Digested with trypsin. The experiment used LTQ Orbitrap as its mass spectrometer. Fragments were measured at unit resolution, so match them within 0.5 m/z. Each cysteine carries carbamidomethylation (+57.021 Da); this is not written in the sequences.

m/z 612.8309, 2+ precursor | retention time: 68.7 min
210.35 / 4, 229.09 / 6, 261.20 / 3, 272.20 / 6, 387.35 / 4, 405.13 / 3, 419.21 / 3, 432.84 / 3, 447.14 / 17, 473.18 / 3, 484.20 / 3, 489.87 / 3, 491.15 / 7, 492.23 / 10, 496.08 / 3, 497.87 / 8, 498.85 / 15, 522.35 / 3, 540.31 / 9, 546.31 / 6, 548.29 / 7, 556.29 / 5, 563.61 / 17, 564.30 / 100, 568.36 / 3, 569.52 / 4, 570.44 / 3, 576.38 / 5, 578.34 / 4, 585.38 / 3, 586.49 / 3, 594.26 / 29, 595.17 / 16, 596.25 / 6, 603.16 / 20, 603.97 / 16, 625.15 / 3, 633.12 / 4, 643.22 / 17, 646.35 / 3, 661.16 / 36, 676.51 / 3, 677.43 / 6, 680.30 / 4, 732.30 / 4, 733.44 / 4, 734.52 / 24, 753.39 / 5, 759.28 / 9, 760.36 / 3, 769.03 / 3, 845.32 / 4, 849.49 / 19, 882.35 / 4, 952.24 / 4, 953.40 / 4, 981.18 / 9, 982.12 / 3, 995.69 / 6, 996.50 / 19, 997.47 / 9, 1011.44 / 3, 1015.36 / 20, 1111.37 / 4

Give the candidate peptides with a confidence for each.
- LDFDGLPSGIGK[Label:13C(6)] | near certain, 99%

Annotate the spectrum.
229.09 = b2+ | 473.18 = b4-H2O+ | 491.15 = b4+ | 498.85 = y10++ | 546.31 = y6-H2O+ | 548.29 = b5+ | 556.29 = y11++ | 564.30 = y6+ | 643.22 = b6-H2O+ | 661.16 = b6+ | 677.43 = y7+ | 734.52 = y8+ | 845.32 = b8+ | 849.49 = y9+ | 996.50 = y10+ | 1015.36 = b10+

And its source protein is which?
Protein flightless-1 homolog (Flii, Q9JJ28), residues 304 to 315.

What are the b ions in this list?
b2, b4, b5, b6, b8 and b10.

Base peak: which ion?
m/z 564.30 = y6+; the last 6 residues (PSGIGK), charge 1+.

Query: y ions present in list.
y6, y7, y8, y9, y10 and y11.